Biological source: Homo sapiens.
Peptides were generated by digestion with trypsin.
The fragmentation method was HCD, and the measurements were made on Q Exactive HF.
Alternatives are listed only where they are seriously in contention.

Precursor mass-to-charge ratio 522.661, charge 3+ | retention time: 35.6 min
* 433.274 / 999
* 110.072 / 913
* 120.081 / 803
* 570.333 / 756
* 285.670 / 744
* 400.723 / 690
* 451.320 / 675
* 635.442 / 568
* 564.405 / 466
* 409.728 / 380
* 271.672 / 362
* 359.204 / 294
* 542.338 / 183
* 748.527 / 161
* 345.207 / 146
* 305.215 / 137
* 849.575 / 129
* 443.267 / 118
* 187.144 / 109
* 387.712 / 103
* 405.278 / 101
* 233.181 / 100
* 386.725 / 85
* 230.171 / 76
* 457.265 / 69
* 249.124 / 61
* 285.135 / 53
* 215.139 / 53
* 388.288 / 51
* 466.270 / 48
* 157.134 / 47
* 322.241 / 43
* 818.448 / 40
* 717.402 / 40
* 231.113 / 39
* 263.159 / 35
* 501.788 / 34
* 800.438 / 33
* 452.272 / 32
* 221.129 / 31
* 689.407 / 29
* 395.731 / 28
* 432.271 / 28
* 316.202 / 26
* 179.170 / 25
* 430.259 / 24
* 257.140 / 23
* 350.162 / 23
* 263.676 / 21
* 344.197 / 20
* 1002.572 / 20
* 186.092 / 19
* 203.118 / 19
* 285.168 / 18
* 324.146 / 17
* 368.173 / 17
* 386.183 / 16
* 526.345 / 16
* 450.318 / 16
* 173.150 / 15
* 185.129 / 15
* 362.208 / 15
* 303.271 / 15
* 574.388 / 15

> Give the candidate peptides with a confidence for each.
[+304.2071]-QHFTIALK[+304.2071], very high

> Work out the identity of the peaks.
- 110.072: imm. H
- 120.081: imm. F
- 157.134: int(IA-CO)
- 185.129: int(IA)
- 187.144: int(TI-CO)
- 215.139: int(TI)
- 221.129: int(FT-CO)
- 231.113: int(FT-H2O)
- 249.124: int(FT)
- 257.140: int(HF-CO)
- 285.135: int(HF)
- 285.670: b_2(2+)
- 305.215: intact tag
- 344.197: int(FTI-H2O)
- 359.204: b_3(2+)
- 362.208: int(FTI)
- 368.173: int(HFT-H2O)
- 386.183: int(HFT)
- 400.723: b_4-H2O(2+)
- 405.278: a_1
- 409.728: b_4(2+)
- 433.274: b_1
- 451.320: y_1
- 457.265: b_5-H2O(2+)
- 466.270: b_5(2+)
- 501.788: b_6(2+)
- 542.338: a_2
- 564.405: y_2
- 570.333: b_2
- 635.442: y_3
- 689.407: a_3
- 717.402: b_3
- 748.527: y_4
- 800.438: b_4-H2O
- 818.448: b_4
- 849.575: y_5
- 1002.572: b_6

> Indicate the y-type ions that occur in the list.
y1, y2, y3, y4 and y5.

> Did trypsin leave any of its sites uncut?
None were missed.